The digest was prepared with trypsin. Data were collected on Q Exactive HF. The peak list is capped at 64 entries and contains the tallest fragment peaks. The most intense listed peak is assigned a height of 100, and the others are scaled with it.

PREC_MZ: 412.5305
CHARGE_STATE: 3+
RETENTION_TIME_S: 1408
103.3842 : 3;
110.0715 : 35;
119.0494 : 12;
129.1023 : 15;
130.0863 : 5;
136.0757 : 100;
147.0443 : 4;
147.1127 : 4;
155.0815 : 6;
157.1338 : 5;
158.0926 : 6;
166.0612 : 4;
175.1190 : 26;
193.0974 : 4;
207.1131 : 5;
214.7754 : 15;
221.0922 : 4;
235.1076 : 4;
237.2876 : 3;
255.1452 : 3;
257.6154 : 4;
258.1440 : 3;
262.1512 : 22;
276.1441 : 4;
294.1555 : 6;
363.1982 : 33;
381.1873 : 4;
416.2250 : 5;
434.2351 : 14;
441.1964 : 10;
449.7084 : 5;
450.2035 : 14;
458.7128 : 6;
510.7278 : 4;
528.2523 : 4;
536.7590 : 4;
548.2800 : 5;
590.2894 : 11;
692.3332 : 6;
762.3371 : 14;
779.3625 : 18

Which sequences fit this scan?
#1 YGVHSSGNATSR - near certain, 99%

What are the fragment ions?
175.1190: y1 | 262.1512: y2 | 363.1982: y3 | 434.2351: y4 | 548.2800: y5 | 692.3332: y7 | 779.3625: y8 | 458.7128: y9^2 | 536.7590: y11^2 | 221.0922: b2 | 158.0926: y1-NH3 | 416.2250: y4-H2O | 762.3371: y8-NH3 | 449.7084: y9-H2O^2 | 450.2035: y9-NH3^2 | 528.2523: y11-NH3^2 | 193.0974: a2 | 294.1555: int. GVH | 381.1873: int. GVHS | 110.0715: immonium H | 136.0757: immonium Y

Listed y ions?
y1, y2, y3, y4, y5, y7, y8, y9 and y11.